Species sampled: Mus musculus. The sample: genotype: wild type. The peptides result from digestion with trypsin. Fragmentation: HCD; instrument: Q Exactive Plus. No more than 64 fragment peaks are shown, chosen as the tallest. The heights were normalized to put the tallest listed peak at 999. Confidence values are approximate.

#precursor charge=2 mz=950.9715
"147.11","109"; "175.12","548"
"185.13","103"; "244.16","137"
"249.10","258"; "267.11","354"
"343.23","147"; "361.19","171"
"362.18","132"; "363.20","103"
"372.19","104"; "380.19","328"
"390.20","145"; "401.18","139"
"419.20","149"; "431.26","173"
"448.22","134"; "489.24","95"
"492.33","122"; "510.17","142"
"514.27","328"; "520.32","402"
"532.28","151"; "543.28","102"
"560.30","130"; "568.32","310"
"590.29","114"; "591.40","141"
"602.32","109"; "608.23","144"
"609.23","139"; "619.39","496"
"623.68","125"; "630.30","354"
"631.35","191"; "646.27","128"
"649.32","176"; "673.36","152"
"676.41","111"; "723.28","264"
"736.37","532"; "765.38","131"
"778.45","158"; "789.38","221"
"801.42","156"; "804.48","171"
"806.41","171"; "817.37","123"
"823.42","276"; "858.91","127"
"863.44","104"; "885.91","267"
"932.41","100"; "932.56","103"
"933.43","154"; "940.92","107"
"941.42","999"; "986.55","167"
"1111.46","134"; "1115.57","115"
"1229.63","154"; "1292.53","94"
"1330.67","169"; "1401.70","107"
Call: LAAEDATNEK[+57.0215]QALQGER (confidence 90%)
Elemental formula: C77H129N25O31; Theoretical neutral mass: 1899.9286 Da; Precursor error: -0.1 ppm; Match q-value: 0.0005; Source protein: Neurofilament light polypeptide (Nefl, P08551); Neutral mass: 1899.928 Da; Order not fixed by the main ion series: L1-A2, A3-D5, G15-E16
Identified fragments: 175.12 [y1] | 185.13 [b2] | 361.19 [y3] | 489.24 [y4] | 602.32 [y5] | 673.36 [y6] | 801.42 [y7] | 858.91 [y15++] | 885.91 [y16-NH3++] | 986.55 [y8] | 1115.57 [y9] | 1229.63 [y10] | 1330.67 [y11] | 1401.70 [y12]